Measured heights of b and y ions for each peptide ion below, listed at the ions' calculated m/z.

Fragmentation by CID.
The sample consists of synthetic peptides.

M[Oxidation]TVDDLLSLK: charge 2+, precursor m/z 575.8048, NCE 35
249.090 41 b2+
260.197 6 y2+
347.229 53 y3+
348.159 29 b3+
460.313 18 y4+
463.186 6 b4+
688.424 18 y6+
803.451 100 y7+
804.381 41 b7+
902.519 76 y8+
1003.567 12 y9+
1004.497 6 b9+

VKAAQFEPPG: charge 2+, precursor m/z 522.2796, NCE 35
173.092 17 y2+
228.171 8 b2+
270.145 74 y3+
299.208 4 b3+
370.245 5 b4+
399.187 9 y4+
436.237 5 b8++
472.745 7 y9++
484.764 28 b9++
498.303 12 b5+
546.256 4 y5+
645.372 16 b6+
674.314 6 y6+
745.352 2 y7+
774.414 100 b7+
816.389 18 y8+
871.467 12 b8+
944.484 2 y9+

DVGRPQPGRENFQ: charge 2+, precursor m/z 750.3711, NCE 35
428.225 3 b4+
482.260 2 b9++
537.230 1 y4+
546.781 3 b10++
603.802 4 b11++
614.813 2 y10++
643.323 4 y11++
653.337 4 b6+
677.337 4 b12++
693.331 100 y5+
847.406 6 y7+
1072.517 13 y9+

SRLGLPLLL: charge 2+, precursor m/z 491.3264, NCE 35
245.186 7 y2+
369.237 5 b7++
414.246 1 b4+
425.779 100 b8++
447.810 2 y8++
455.323 24 y4+
527.330 25 b5+
737.467 16 b7+
738.512 8 y7+
850.551 12 b8+

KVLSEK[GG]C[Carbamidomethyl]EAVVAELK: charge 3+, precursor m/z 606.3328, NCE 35
228.171 4 b2+
260.197 33 y2+
280.176 1 y5++
329.710 2 y6++
341.255 31 b3+
389.239 7 y3+
400.237 8 b6++
428.287 10 b4+
429.750 3 y8++
460.277 39 y4+
480.253 12 b7++
509.766 13 y9++
544.774 21 b8++
557.329 36 b5+
559.345 100 y5+
580.292 52 b9++
629.827 41 b10++
630.834 44 y10++
658.413 81 y6+
679.361 18 b11++
695.356 9 y11++
714.879 10 b12++
729.451 83 y7+
738.872 41 y12++
779.401 31 b13++
795.414 39 y13++
799.467 17 b6+
835.943 16 b14++
844.948 66 y14++
858.493 35 y8+
959.498 4 b7+
1018.524 18 y9+
1088.541 2 b8+
1159.578 1 b9+
1258.646 1 b10+

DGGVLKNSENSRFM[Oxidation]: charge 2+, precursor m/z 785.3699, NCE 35
230.077 4 b3+
329.146 11 b4+
442.230 7 b5+
443.690 4 y7++
556.255 9 y4+
564.759 13 y9++
621.301 20 y10++
629.313 7 b12++
670.298 15 y5+
684.367 9 b7+
699.346 9 y12++
702.847 18 b13++
727.856 100 y13++
771.400 2 b8+
799.340 5 y6+
886.372 25 y7+
900.442 5 b9+
1000.415 60 y8+
1128.510 25 y9+
1241.594 11 y10+
1257.618 2 b12+